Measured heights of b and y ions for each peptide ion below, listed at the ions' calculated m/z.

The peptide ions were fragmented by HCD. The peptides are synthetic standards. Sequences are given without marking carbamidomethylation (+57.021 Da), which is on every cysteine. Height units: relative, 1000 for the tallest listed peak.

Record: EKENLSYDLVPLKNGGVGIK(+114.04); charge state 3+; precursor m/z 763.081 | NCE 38
258.145[70] b2
261.156[1000] y1
294.179[10] y5++
374.240[190] y2
387.187[110] b3
431.261[130] y3
490.222[10] b8++
501.230[40] b4
530.330[60] y4
548.827[30] y10++
587.351[40] y5
596.298[110] b10++
598.362[30] y11++
614.314[70] b5
644.373[100] y6
701.346[50] b6
758.416[40] y7
864.410[20] b7
886.510[90] y8
979.437[210] b8
999.595[30] y9
1092.521[60] b9
1096.647[210] y10
1191.589[30] b10

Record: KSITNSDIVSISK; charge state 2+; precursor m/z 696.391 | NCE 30
147.113[290] y1
216.134[180] b2
234.145[930] y2
329.218[40] b3
347.229[240] y3
430.230[50] b8++
434.261[1000] y4
523.280[80] b10++
533.329[400] y5
544.309[160] b5
631.341[80] b6
632.343[30] y12++
646.413[270] y6
746.368[200] b7
761.440[250] y7
848.472[700] y8
859.452[330] b8
958.520[230] b9
1045.552[190] b10
1158.636[70] b11
1245.668[40] b12

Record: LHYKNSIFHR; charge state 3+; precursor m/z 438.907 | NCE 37
156.593[50] y2++
175.119[520] y1
230.127[70] y3++
251.150[510] b2
312.178[310] y2
328.679[10] b5++
372.195[10] b6++
414.214[130] b3
451.254[30] y7++
459.246[1000] y3
502.272[10] b8++
532.785[10] y8++
542.309[10] b4
572.330[160] y4
601.315[20] y9++
656.352[20] b5
659.362[210] y5
743.383[30] b6
773.405[290] y6
901.500[80] y7
1064.564[40] y8

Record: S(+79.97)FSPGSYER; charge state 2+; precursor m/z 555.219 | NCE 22
175.119[20] y1
304.162[10] y2
315.074[310] b2
354.669[170] y6++
398.185[100] y7++
402.106[330] b3
467.225[30] y3
554.257[20] y4
611.278[70] y5
708.331[1000] y6
795.363[190] y7

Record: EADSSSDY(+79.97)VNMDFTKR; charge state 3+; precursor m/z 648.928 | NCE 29
175.119[130] y1
201.087[100] b2
303.214[70] y2
333.682[40] y5++
399.202[40] y6++
404.262[100] y3
456.224[80] y7++
505.758[50] y8++
551.330[270] y4
627.273[240] y9++
666.357[280] y5
684.786[400] y10++
728.302[1000] y11++
771.818[650] y12++
797.397[210] y6
815.334[390] y13++
872.848[340] y14++
908.366[70] y15++
911.440[470] y7
1010.509[170] y8
1253.538[50] y9
1368.565[30] y10

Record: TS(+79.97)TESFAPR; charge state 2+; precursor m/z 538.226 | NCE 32
175.119[70] y1
269.053[40] b2
272.172[240] y2
343.209[280] y3
490.277[360] y4
577.309[1000] y5
706.352[550] y6
807.400[130] y7

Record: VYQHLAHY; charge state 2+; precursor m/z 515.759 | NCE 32
182.081[640] y1
263.139[210] b2
319.140[620] y2
320.664[130] y5++
384.693[130] y6++
390.177[410] y3
391.198[110] b3
425.222[90] b7++
466.225[440] y7++
503.261[310] y4
528.257[130] b4
640.320[1000] y5
712.378[210] b6
768.379[330] y6
849.437[40] b7
931.442[230] y7

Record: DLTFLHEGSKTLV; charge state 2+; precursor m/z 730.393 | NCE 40
118.086[59] y1
229.118[1000] b2
231.170[353] y2
330.166[853] b3
435.738[88] y8++
460.313[59] y4
477.234[177] b4
590.318[88] b5
604.366[59] y6
615.312[29] b11++
616.338[59] y11++
727.377[147] b6
733.409[59] y7
856.420[118] b7
870.468[118] y8
913.441[59] b8
1000.473[59] b9
1128.568[59] b10

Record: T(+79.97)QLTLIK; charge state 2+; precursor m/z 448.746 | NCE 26
147.113[260] y1
260.197[150] y2
310.080[10] b2
358.239[230] y6++
373.281[90] y3
474.329[350] y4
587.413[1000] y5
715.471[680] y6

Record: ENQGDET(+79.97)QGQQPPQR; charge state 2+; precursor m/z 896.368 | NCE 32
175.119[40] y1
244.093[30] b2
372.151[20] b3
400.230[100] y3
497.283[1000] y4
544.200[20] b5
625.342[150] y5
810.422[170] y7
938.480[80] y8
1420.585[30] y12

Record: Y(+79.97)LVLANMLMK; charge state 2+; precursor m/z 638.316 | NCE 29
147.113[150] y1
278.153[60] y2
357.121[570] b2
391.237[40] y3
456.189[200] b3
636.321[160] y5
707.358[590] y6
820.442[1000] y7
919.510[500] y8